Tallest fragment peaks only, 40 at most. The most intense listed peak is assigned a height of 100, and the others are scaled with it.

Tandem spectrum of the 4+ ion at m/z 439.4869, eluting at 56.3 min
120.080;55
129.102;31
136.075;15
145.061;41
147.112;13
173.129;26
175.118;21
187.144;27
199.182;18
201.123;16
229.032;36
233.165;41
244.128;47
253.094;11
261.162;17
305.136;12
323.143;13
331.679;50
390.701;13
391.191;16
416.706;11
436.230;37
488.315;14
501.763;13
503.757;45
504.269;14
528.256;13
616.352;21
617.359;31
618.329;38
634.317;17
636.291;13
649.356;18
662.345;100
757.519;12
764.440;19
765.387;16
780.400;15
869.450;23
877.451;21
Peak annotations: y1 at 175.12, b3-H2O at 305.14, b3 at 323.14, y3 at 391.19, b4 at 436.23, y8^2 at 503.76, y4 at 528.26, b6-H2O at 618.33, y7 at 869.45
Plausible peptides:
1) HANIVTLHDLIHTDR [0.99]
Chemical formula: C76H123N25O23; Precursor mass error: -2.2 ppm; Cleavages seen: 7 of 14; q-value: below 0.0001

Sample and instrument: Origin (species): Homo sapiens. The sample: material: frontal cortex; clinical group: Alzheimer's disease. Proteolytic enzyme: trypsin. Tandem mass spectra were obtained on Orbitrap Eclipse by means of HCD fragmentation.